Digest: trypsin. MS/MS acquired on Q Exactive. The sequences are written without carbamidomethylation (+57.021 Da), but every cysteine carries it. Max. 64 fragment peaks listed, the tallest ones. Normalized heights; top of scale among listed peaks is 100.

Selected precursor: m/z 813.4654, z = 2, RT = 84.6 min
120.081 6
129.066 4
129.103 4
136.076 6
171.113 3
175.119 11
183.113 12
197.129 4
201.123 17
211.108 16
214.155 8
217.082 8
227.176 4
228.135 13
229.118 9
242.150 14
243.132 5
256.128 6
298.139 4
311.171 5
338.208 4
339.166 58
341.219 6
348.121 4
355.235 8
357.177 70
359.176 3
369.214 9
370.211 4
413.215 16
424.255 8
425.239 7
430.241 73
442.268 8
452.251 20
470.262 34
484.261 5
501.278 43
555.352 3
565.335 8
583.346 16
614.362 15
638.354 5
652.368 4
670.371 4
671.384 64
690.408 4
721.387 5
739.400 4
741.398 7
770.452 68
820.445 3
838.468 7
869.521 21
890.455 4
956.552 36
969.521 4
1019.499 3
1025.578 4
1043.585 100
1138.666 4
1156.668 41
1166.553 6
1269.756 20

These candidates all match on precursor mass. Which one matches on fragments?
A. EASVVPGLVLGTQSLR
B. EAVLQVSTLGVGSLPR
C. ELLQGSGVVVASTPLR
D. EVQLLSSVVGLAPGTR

D fits best.

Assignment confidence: very strong, 99%
Ions assigned: 171.113 (int(GL)), 175.119 (y1), 201.123 (a2), 211.108 (b2-H2O), 214.155 (int(QL-CO)), 227.176 (int(LL)), 228.135 (int(VQ)), 229.118 (b2), 242.150 (int(QL)), 256.128 (int(PGT)), 339.166 (b3-H2O), 341.219 (int(VQL)), 355.235 (int(QLL)), 357.177 (b3), 413.215 (y4-NH3), 430.241 (y4), 442.268 (a4), 452.251 (b4-H2O), 470.262 (b4), 501.278 (y5), 555.352 (a5), 565.335 (b5-H2O), 583.346 (b5), 614.362 (y6), 652.368 (b6-H2O), 670.371 (b6), 671.384 (y7), 690.408 (y14-H2O++), 739.400 (b7-H2O), 770.452 (y8), 838.468 (b8-H2O), 869.521 (y9), 956.552 (y10), 1025.578 (y11-H2O), 1043.585 (y11), 1138.666 (y12-H2O), 1156.668 (y12), 1269.756 (y13)